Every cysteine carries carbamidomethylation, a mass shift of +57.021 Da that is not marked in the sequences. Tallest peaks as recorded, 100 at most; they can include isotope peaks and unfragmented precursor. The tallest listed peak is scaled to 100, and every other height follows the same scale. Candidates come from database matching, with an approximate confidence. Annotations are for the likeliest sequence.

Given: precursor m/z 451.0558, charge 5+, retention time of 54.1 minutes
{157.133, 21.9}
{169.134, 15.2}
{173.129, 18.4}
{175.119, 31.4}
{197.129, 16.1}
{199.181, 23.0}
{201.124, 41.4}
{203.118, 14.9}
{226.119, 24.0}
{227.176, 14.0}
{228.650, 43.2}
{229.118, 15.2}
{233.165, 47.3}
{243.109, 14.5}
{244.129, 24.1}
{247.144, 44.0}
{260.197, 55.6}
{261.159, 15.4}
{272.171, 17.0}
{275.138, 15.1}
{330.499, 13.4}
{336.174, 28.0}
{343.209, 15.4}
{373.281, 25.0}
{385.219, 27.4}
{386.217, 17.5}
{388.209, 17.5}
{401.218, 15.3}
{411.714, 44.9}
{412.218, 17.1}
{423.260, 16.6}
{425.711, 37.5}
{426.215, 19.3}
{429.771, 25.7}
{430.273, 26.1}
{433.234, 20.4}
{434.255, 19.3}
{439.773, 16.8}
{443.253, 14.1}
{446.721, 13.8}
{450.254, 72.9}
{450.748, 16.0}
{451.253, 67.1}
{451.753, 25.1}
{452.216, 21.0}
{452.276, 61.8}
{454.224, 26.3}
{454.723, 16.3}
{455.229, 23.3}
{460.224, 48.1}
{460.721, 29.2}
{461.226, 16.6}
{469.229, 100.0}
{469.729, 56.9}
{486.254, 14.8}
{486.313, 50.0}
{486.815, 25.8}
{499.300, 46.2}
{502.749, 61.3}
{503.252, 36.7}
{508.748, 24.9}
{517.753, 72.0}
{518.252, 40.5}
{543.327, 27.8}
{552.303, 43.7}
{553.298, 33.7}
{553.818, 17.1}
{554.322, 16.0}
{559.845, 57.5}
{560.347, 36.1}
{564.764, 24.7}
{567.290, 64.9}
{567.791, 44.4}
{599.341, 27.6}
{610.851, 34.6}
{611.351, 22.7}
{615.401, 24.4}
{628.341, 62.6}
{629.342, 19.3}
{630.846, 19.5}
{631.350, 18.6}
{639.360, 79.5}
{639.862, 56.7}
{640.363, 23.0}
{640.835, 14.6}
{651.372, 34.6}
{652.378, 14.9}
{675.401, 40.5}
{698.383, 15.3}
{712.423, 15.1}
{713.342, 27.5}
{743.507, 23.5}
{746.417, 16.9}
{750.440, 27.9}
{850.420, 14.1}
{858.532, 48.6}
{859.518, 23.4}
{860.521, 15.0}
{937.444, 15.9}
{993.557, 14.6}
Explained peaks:
260.197  y2+
373.281  y3+
385.219  b3+
425.711  b7++
426.215  b7++ M+1
429.771  y7++
430.273  y7++ M+1
460.224  b8-H2O++
469.229  b8++
469.729  b8++ M+1
486.254  int LDKE
486.313  y8++
486.815  y8++ M+1
508.748  b9-H2O++
517.753  b9++
518.252  b9++ M+1
559.845  y9++
560.347  y9++ M+1
567.290  b10++
567.791  b10++ M+1
615.401  y5+
640.835  b11++
743.507  y6+
850.420  b7+
858.532  y7+
937.444  b8+
Ranking:
- IRDVNDHSPVFLDKEILLK (prob. 99%)
Modified residues: none
Theoretical neutral mass: 2250.2372 Da
Error: +2.4 ppm
Bonds covered: 11 of 18
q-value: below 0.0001
Taxon: Homo sapiens
Probably co-isolated: AGNLDKVVEYLK (3+), giving b3+ 243.109, y3+ 423.260, y4+ 552.303, y5+ 651.372, b7+ 698.383, y6+ 750.440, y8+ 993.557

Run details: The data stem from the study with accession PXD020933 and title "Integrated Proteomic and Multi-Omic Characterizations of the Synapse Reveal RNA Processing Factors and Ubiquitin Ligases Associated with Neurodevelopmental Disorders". Species in the dataset: Homo sapiens and Mus musculus. Conditions of this sample: strain: hiPSC-derived induced neurons; material: induced neurons; time: 3 weeks; extract: postsynaptic density fraction. Protease for the digest: trypsin. Run on Q Exactive, fragmented with HCD.